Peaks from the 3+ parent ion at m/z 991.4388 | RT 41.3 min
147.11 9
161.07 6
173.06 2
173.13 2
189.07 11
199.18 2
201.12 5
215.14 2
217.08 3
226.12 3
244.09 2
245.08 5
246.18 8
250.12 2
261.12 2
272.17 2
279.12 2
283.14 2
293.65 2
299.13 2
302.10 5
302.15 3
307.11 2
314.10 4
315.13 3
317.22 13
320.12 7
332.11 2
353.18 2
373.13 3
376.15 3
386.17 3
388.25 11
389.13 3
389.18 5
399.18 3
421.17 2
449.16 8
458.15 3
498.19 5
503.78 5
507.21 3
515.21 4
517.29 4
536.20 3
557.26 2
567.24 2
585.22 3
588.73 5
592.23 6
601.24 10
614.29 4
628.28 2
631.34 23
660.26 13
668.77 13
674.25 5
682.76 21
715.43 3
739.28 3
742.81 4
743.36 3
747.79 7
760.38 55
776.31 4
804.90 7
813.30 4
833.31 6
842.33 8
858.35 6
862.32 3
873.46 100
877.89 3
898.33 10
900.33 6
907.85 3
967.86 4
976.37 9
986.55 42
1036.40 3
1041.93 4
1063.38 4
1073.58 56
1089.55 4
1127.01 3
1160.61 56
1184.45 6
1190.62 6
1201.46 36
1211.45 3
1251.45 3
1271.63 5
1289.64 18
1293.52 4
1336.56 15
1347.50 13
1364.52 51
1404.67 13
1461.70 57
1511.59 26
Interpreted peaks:
  147.11 y1
  161.07 a2
  173.06 GD internal
  173.13 LS-CO internal
  189.07 b2
  201.12 LS internal
  217.08 ES internal
  244.09 EN internal
  245.08 DE internal
  246.18 y2
  302.10 GDE internal
  302.15 b3
  314.10 DES-H2O internal
  317.22 y3
  320.12 FGD internal
  332.11 DES internal
  373.13 ENE internal
  386.17 NEAA internal
  388.25 y4
  389.13 GDES internal
  389.18 b4
  421.17 b8-NH3²⁺
  449.16 FGDE internal
  517.29 y5
  592.23 b11-H2O²⁺
  601.24 b11²⁺
  631.34 y6
  674.25 b12-NH3²⁺
  682.76 b12²⁺
  743.36 y7-NH3
  747.79 b13-NH3²⁺
  760.38 y7
  776.31 b14-NH3²⁺
  833.31 b15-H2O²⁺
  842.33 b15²⁺
  858.35 b8
  873.46 y8
  898.33 b16-NH3²⁺
  986.55 y9
  1073.58 y10
  1160.61 y11
  1184.45 b11-NH3
  1201.46 b11
  1271.63 y12-H2O
  1289.64 y12
  1347.50 b12-NH3
  1364.52 b12
  1404.67 y13
  1461.70 y14
  1511.59 b13
First choice: GMLSNSMHDNNYFGDESSIIENEAAVK [0.99]
Chemical formula: C124H190N34O47S2; Calculated monoisotopic mass: 2971.2964 Da; Precursor error: -0.6 ppm; Cleavage: one end was not made by the enzyme; Order not shown by the fragments: G1-M2, N5-H8, D9-N11

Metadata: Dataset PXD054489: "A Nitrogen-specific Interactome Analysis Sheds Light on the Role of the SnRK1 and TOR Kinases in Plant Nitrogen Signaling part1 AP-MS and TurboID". The specimen is from Arabidopsis thaliana. Enzymatic digestion was performed using trypsin. Note that the instrument was Q Exactive.